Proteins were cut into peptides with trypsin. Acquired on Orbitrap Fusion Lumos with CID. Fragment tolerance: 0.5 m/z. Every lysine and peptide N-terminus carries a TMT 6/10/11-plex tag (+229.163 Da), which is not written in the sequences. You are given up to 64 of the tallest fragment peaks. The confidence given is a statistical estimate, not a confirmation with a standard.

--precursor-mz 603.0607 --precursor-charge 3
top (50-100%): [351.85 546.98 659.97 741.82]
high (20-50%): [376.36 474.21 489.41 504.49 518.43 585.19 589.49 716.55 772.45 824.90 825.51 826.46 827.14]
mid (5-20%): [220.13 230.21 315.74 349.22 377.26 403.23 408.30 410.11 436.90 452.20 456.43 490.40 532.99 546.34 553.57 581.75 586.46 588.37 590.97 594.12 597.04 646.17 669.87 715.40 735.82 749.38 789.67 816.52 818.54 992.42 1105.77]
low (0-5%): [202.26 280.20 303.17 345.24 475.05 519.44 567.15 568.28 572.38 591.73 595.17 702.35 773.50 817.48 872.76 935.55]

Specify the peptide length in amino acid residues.
Residues: 10.

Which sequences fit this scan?
1. KDLGYGLLLK (confidence 99%)

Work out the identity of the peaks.
351.85: b2++ | 376.36: y1 | 377.26: y1 M+1 | 408.30: b3++ | 436.90: b4++ | 489.41: y2 | 490.40: y2 M+1 | 518.43: b5++ | 546.98: b6++ | 553.57: y8++ | 659.97: b8++ | 702.35: b2 | 715.40: y4 | 716.55: b9++ | 772.45: y5 | 773.50: y5 M+1 | 872.76: b4 | 935.55: y6 | 1105.77: y8

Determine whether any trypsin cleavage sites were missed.
Yes: after K1 (1 in all).

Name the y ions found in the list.
y1, y2, y4, y5, y6 and y8.

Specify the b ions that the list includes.
b2, b3, b4, b5, b6, b8 and b9.

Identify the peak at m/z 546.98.
m/z 546.98 is b6++: the first 6 residues (KDLGYG), charge 2+.